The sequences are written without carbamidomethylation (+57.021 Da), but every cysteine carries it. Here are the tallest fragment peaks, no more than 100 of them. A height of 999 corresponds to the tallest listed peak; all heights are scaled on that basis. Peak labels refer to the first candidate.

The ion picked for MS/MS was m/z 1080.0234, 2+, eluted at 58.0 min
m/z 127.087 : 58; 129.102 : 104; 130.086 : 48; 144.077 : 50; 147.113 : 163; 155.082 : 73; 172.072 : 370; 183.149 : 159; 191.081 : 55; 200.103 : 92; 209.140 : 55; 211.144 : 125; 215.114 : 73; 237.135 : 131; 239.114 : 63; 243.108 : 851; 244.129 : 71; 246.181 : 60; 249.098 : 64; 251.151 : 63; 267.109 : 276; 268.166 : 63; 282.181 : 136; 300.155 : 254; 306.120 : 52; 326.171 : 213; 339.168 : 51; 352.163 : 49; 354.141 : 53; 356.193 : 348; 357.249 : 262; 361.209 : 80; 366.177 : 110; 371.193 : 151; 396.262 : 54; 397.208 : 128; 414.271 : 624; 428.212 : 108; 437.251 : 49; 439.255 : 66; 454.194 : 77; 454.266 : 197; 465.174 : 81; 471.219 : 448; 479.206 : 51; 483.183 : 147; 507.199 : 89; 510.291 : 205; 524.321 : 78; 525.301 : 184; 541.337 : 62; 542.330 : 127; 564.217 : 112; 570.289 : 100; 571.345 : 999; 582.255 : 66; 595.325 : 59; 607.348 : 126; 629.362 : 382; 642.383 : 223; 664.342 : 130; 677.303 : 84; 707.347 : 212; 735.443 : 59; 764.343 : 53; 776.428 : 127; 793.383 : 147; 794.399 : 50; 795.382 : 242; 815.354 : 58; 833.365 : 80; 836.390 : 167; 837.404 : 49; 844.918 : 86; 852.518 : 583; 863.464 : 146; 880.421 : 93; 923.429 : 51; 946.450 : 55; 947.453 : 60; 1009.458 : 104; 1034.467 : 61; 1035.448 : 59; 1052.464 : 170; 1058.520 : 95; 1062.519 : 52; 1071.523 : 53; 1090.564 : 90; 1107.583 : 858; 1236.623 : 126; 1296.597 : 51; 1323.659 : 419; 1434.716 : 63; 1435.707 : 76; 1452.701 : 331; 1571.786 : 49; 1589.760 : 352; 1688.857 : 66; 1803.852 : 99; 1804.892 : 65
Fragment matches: 127.087 (int. GP-CO) | 129.102 (y1-H2O) | 130.086 (y1-NH3) | 144.077 (a2) | 147.113 (y1) | 155.082 (int. GP) | 172.072 (b2) | 183.149 (int. PL-CO) | 209.140 (int. VH-CO) | 211.144 (int. PL) | 215.114 (a3) | 237.135 (int. VH) | 239.114 (int. HE-CO) | 243.108 (b3) | 249.098 (int. HE-H2O) | 267.109 (int. HE) | 268.166 (int. GPL) | 300.155 (int. ALD) | 352.163 (int. DVH) | 354.141 (int. HES) | 356.193 (b4) | 357.249 (y3) | 366.177 (int. VHE) | 371.193 (int. AALD) | 396.262 (y4-H2O) | 414.271 (y4) | 471.219 (b5) | 483.183 (int. HESE) | 525.301 (y5-NH3) | 542.330 (y5) | 570.289 (b6) | 629.362 (y6) | 707.347 (b7) | 776.428 (y7) | 795.382 (y14 2+) | 836.390 (b8) | 844.918 (y15 2+) | 863.464 (y8) | 923.429 (b9) | 1052.464 (b10) | 1090.564 (y10-NH3) | 1107.583 (y10) | 1236.623 (y11) | 1323.659 (y12) | 1452.701 (y13) | 1589.760 (y14) | 1803.852 (y16)
Rank 1: [+43.0058]-GAALDVHESEPFSFSQGPLK
ID confidence: firm
Modifications: carbamylation on the N-terminus | Formula: C96H143N25O32 | Intensity explained: 62% | Cleavages seen: 16 of 19 | Neutral mass: 2158.032 Da

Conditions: The sample is from Homo sapiens. The sample: clinical group: histologically normal; time: adult; material: monocytes; extract: basic reversed-phase peptide fractionation; method: basic reversed-phase fractionation, LTQ Orbitrap Elite; fraction: 11. Proteolysis was carried out with trypsin. Fragmentation: HCD.